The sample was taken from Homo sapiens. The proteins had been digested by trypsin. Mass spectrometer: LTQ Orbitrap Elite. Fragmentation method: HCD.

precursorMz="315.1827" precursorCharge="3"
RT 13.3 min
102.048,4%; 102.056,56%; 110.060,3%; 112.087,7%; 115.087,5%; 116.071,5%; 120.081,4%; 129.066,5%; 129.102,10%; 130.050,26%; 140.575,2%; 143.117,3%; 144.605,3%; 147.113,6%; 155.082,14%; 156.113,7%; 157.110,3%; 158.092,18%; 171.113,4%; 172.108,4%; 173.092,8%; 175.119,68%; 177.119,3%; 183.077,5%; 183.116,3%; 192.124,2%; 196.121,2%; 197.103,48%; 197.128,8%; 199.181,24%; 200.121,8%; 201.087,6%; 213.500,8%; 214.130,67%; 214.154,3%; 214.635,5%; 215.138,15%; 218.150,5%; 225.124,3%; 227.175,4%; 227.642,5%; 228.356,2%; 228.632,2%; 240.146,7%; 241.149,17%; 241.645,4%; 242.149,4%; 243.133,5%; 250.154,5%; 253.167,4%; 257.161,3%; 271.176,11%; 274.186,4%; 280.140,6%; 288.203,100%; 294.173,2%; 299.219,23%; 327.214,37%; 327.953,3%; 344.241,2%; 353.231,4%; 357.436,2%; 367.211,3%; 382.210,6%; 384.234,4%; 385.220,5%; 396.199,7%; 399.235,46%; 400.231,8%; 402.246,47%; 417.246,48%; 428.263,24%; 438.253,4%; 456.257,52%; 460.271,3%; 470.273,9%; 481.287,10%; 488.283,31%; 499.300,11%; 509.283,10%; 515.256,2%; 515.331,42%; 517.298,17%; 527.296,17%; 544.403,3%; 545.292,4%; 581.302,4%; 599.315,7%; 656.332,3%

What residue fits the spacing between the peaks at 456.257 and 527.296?
Gap of 71.039 observed, consistent with residue mass 71.037 for alanine (A).

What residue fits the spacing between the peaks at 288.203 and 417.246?
The gap comes to 129.043. The residue that fits is glutamate (E), residue mass 129.043.

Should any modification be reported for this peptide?
Negative.

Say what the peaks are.
m/z 175.119: y1
m/z 288.203: y2
m/z 144.605: y2^2
m/z 417.246: y3
m/z 488.283: y4
m/z 214.130: b2
m/z 327.214: b3
m/z 456.257: b4
m/z 228.632: b4^2
m/z 527.296: b5
m/z 656.332: b6
m/z 157.110: y1-H2O
m/z 158.092: y1-NH3
m/z 271.176: y2-NH3
m/z 399.235: y3-H2O
m/z 200.121: y3-H2O^2
m/z 470.273: y4-H2O
m/z 599.315: y5-H2O
m/z 196.121: b2-H2O
m/z 197.103: b2-NH3
m/z 509.283: b5-H2O
m/z 299.219: a3
m/z 428.263: a4
m/z 499.300: a5
m/z 173.092: EA-CO internal
m/z 183.077: EA-H2O internal
m/z 201.087: EA internal
m/z 215.138: LE-CO internal
m/z 225.124: LE-H2O internal
m/z 243.133: LE internal
m/z 102.056: imm(E)
m/z 112.087: imm(R-NH3)

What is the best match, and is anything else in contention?
GRLEAELR [0.99]

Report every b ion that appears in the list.
b2, b3, b4, b5 and b6.

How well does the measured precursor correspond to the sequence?
That is an error of +1.7 ppm, since the calculated m/z is 315.1822.